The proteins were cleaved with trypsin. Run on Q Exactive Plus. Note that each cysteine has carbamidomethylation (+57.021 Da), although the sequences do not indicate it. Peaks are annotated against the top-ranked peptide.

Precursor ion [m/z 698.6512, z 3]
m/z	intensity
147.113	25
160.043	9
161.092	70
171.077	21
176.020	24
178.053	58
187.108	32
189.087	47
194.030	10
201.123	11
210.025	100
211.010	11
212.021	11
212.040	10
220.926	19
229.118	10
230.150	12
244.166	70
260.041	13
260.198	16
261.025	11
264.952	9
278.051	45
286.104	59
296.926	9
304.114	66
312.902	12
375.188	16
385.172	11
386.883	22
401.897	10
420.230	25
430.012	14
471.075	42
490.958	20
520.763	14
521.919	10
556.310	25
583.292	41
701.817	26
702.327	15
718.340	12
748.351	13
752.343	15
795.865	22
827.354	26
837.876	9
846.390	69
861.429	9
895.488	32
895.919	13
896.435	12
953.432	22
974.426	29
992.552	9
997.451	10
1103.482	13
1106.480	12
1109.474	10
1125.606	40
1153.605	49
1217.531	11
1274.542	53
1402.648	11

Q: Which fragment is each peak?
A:
ion	m/z
y1 +K	147.113
y2 +L	260.198
y3 +C	420.230
y4 +Y	583.292
y6 +ED	827.354
y7 +F	974.426
y8 +E	1103.482
y9 +N	1217.531
y10 +G	1274.542
y11 +K	1402.648
y11++	701.817
y12++ +T	752.343
y13++ +S	795.865
y14++ +T	846.390
y15++ +V	895.919
y16++ +D	953.432
b2 +TS	189.087
b3 +D	304.114
b15++	837.876
b2-H2O	171.077
b3-H2O	286.104
b4-H2O	385.172
a2	161.092
VT internal	201.123
TK internal	230.150

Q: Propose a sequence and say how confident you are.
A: TSDVTSTKGNEFEDYCLK (99%)

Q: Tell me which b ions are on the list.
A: b2, b3 and b15.

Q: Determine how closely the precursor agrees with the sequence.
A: Calculated m/z: 698.6492; error: +2.8 ppm.

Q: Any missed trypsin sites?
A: Yes; the enzyme missed 1, after K8.

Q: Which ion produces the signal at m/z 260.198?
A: m/z 260.198, ion y2, the last 2 residues (LK), charge 1+.